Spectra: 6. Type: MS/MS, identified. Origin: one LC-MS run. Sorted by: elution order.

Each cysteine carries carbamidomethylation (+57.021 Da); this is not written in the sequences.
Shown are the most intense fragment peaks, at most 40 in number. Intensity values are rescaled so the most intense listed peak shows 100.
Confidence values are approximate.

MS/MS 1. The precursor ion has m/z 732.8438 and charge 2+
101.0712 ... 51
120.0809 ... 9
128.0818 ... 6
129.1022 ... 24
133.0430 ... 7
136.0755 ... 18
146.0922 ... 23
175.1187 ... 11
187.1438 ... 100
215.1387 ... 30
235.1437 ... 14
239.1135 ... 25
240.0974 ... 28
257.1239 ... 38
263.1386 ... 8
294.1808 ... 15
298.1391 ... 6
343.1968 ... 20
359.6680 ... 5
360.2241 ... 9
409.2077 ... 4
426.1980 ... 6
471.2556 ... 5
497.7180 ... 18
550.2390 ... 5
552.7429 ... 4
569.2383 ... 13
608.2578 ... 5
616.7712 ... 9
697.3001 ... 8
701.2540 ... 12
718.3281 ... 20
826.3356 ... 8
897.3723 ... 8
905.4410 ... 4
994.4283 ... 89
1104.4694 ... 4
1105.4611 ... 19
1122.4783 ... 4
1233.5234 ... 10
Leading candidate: TIQQPAEQCDFK, very strong, 99%
Assignments:
- 101.0712: imm. Q
- 120.0809: imm. F
- 129.1022: y1-H2O
- 133.0430: imm. C(cam)
- 187.1438: a2
- 215.1387: b2
- 257.1239: QQ internal
- 294.1808: y2
- 298.1391: PAE internal
- 343.1968: b3
- 409.2077: y3
- 426.1980: QPAE internal
- 471.2556: b4
- 497.7180: y8++
- 552.7429: y9-H2O++
- 569.2383: y4
- 616.7712: y10-H2O++
- 697.3001: y5
- 701.2540: PAEQCD internal
- 826.3356: y6
- 897.3723: y7
- 994.4283: y8
- 1104.4694: y9-H2O
- 1105.4611: y9-NH3
- 1122.4783: y9
- 1233.5234: y10-NH3

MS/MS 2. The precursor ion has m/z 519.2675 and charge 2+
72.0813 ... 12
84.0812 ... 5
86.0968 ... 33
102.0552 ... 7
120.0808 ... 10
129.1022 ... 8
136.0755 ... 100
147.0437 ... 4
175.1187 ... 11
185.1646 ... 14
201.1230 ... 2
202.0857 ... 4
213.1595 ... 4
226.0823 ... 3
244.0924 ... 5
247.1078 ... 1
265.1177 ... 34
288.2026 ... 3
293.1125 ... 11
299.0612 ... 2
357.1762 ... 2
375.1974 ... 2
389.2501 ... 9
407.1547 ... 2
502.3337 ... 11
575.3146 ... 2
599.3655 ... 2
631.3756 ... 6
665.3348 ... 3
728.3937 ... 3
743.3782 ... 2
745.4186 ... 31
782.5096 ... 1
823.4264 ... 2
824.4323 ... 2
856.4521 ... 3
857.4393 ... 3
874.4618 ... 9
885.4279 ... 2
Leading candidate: YENELTLR, very strong, 99%
Assignments:
- 86.0968: imm. L/I
- 102.0552: imm. E
- 136.0755: imm. Y
- 175.1187: y1
- 226.0823: EN-H2O internal
- 244.0924: EN internal
- 265.1177: a2
- 288.2026: y2
- 293.1125: b2
- 357.1762: NEL internal
- 389.2501: y3
- 407.1547: b3
- 502.3337: y4
- 631.3756: y5
- 728.3937: y6-NH3
- 745.4186: y6
- 856.4521: y7-H2O
- 857.4393: y7-NH3
- 874.4618: y7

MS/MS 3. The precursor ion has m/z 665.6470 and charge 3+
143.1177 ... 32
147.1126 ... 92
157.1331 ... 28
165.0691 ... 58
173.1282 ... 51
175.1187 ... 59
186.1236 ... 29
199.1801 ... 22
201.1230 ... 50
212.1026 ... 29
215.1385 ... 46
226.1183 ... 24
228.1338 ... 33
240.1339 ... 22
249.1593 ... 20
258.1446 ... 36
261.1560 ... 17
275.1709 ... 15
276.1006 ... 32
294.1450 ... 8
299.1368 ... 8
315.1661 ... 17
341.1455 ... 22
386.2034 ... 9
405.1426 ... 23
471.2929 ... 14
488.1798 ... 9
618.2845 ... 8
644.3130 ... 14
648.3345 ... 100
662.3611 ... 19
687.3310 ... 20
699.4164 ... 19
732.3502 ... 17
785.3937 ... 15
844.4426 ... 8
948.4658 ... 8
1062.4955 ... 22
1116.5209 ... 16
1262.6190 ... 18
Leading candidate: M[Oxidation]QETVQSINYHPFEQK, very strong, 99%
Assignments:
- 147.1126: y1
- 212.1026: b2-CH4SO
- 258.1446: y2-NH3
- 275.1709: y2
- 276.1006: b2
- 315.1661: VQS internal
- 341.1455: b3-CH4SO
- 386.2034: y3-H2O
- 405.1426: b3
- 488.1798: b4-H2O
- 644.3130: p-CH4SO+++
- 648.3345: y5
- 687.3310: y11-NH3++
- 785.3937: y6
- 1062.4955: y8
- 1262.6190: y10

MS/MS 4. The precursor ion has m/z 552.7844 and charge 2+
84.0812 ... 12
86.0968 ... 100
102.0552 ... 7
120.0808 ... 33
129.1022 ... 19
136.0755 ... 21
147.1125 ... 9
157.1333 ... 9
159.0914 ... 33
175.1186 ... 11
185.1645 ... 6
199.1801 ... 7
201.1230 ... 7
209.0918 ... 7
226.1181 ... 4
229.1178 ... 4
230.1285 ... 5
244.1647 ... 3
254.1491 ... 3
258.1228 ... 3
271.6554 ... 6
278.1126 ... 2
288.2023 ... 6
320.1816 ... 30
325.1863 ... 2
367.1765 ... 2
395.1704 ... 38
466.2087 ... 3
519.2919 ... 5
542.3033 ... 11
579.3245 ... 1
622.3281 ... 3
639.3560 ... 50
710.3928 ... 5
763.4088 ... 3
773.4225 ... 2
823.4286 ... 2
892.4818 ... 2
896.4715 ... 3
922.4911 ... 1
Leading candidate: [Gln->pyro-Glu]-QPWAPPQAAR, very strong, 99%
Assignments:
- 159.0914: imm. W
- 175.1186: y1
- 209.0918: b2
- 226.1181: PQ internal
- 230.1285: WA-CO internal
- 258.1228: WA internal
- 271.6554: y5++
- 320.1816: y6++
- 367.1765: a3
- 395.1704: b3
- 466.2087: b4
- 542.3033: y5
- 622.3281: y6-NH3
- 639.3560: y6
- 710.3928: y7
- 896.4715: y8

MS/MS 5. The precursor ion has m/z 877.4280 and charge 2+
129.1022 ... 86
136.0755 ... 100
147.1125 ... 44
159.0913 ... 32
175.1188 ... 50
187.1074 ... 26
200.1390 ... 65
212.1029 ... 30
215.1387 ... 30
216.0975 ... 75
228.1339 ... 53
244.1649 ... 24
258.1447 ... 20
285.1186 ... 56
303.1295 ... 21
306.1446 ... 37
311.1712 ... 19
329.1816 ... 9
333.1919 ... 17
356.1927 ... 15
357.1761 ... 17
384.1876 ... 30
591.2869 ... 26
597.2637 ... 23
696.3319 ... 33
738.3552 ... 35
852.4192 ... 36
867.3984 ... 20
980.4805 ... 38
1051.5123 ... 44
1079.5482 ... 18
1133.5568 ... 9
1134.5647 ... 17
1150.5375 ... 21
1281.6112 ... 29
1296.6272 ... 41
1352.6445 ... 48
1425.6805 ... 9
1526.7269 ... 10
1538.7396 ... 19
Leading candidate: SQSVASDVLEFGNSWK, very strong, 99%
Assignments:
- 129.1022: y1-H2O
- 147.1125: y1
- 159.0913: imm. W
- 216.0975: b2
- 258.1447: SVA internal
- 285.1186: b3-H2O
- 303.1295: b3
- 333.1919: y2
- 384.1876: b4-H2O
- 591.2869: y5
- 738.3552: y6
- 867.3984: y7
- 980.4805: y8
- 1079.5482: y9
- 1281.6112: y11
- 1352.6445: y12
- 1538.7396: y14

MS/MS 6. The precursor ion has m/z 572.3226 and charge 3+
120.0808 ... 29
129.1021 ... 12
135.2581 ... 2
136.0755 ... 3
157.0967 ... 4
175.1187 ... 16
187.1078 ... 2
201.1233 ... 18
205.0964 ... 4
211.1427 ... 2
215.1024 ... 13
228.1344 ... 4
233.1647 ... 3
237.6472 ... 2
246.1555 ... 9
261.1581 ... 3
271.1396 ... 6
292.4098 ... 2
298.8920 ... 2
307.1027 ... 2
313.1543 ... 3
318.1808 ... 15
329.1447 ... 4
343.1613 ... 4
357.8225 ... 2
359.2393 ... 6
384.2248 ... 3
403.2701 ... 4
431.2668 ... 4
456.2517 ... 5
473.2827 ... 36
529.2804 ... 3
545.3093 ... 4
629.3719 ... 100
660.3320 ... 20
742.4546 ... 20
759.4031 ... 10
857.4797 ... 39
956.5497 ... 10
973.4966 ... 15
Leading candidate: FGLLNDVVDIGVNLAR, very strong, 99%
Assignments:
- 120.0808: imm. F
- 129.1021: GV-CO internal
- 157.0967: GV internal
- 175.1187: y1
- 187.1078: DV-CO internal
- 205.0964: b2
- 215.1024: DV internal
- 228.1344: LN internal
- 246.1555: y2
- 271.1396: GVN internal
- 318.1808: b3
- 329.1447: NDV internal
- 343.1613: LND internal
- 359.2393: y3
- 384.2248: IGVN internal
- 403.2701: a4
- 431.2668: b4
- 456.2517: y4-NH3
- 473.2827: y4
- 545.3093: b5
- 629.3719: y6
- 660.3320: b6
- 742.4546: y7
- 759.4031: b7
- 857.4797: y8
- 956.5497: y9
- 973.4966: b9

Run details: Sample organism: Bos taurus. Recorded for this sample: material: rumen fluid; extract: SDS lysate, in-gel tryptic digest. The digesting enzyme was trypsin. Note that the instrument was Q Exactive HF.